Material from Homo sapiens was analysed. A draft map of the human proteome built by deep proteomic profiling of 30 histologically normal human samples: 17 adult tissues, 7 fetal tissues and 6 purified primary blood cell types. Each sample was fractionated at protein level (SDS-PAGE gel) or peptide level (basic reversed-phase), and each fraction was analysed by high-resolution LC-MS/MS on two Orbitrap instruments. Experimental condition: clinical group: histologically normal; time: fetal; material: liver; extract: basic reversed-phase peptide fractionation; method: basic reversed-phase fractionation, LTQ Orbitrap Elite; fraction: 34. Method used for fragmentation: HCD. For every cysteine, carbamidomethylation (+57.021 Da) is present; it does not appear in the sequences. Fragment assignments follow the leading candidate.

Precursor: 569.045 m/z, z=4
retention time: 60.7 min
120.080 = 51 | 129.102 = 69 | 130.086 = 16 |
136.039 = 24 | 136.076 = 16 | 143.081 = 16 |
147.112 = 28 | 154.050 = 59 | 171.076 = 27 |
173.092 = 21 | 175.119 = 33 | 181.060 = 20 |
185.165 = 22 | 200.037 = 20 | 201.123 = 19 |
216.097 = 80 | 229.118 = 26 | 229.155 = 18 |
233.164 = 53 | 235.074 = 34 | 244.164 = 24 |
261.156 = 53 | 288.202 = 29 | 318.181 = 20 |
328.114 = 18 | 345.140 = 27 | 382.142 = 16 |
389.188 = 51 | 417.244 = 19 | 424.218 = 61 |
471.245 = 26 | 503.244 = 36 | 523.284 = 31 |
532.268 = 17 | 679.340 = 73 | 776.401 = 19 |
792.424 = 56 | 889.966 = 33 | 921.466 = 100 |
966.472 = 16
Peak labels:
y1	147.11
y3	261.16
y4	424.22
y5	523.28
y15(2+)	776.40
y18(2+)	889.97
b2	235.07
b3	382.14
y1-H2O	129.10
y1-NH3	130.09
b2-CH4SO	171.08
GGT internal	216.10
FLG internal	318.18
EGGT internal	345.14
imm(F)	120.08
imm(Y)	136.08
Plausible peptides:
- SM(ox)FLGAVEEAKKEGGTVVYGGK, fairly confident
Modifications: oxidation on M2
Backbone bonds with an ion: 8 of 21
Taxon: Homo sapiens
Order taken from the database: S1-M2, G5-V7, E8-V17